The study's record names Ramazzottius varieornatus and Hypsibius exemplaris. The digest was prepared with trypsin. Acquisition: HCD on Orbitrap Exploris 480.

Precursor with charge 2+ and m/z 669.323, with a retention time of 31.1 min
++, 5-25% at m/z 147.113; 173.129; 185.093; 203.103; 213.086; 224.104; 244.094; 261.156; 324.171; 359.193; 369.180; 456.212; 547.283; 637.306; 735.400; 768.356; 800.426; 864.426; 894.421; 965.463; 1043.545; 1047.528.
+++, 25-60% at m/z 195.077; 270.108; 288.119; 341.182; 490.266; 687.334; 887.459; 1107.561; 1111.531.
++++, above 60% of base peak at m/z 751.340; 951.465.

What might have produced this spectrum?
ETGVSINM(+15.99)TQNK (99%)

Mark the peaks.
* 147.11 = y1
* 203.10 = a2
* 213.09 = b2-H2O
* 261.16 = y2
* 270.11 = b3-H2O
* 288.12 = b3
* 369.18 = b4-H2O
* 456.21 = b5-H2O
* 490.27 = y4
* 637.31 = y5
* 751.34 = y6
* 800.43 = y7-CH4SO
* 864.43 = y7
* 887.46 = y8-CH4SO
* 951.47 = y8
* 1043.55 = y10-CH4SO
* 1107.56 = y10